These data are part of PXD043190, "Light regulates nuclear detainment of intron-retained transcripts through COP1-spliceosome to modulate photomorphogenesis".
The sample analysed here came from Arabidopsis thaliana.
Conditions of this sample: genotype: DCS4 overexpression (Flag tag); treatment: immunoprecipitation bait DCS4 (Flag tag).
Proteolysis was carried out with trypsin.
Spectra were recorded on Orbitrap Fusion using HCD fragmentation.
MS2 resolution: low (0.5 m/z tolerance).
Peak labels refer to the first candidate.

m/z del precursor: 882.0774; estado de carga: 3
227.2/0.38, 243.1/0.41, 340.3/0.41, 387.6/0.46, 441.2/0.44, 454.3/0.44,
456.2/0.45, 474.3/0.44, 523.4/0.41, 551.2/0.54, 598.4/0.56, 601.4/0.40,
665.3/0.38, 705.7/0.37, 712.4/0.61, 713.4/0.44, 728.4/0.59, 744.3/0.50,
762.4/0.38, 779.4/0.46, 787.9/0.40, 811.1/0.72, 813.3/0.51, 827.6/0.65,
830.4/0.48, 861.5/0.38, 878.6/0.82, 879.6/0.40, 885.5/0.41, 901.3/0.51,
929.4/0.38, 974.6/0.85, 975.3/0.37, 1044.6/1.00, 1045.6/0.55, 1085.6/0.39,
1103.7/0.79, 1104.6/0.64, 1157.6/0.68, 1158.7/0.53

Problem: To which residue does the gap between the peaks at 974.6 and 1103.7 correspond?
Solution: Observed 129.1, residue mass 129.0, matched to glutamate (E).

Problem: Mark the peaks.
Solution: 340.3 (y3); 454.3 (y4); 598.4 (y6); 712.4 (y7); 827.6 (y8); 974.6 (y9); 1103.7 (y10); 744.3 (y14(2+)); 474.3 (b5); 830.4 (b8); 1044.6 (b10); 1157.6 (b11); 1045.6 (b10 M+1); 1104.6 (y10 M+1); 1158.7 (b11 M+1)

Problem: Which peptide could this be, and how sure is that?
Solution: SAGEEVQEVDIISAIEFDNSGNHLA
Confidence: high, 90%
Alternatives: none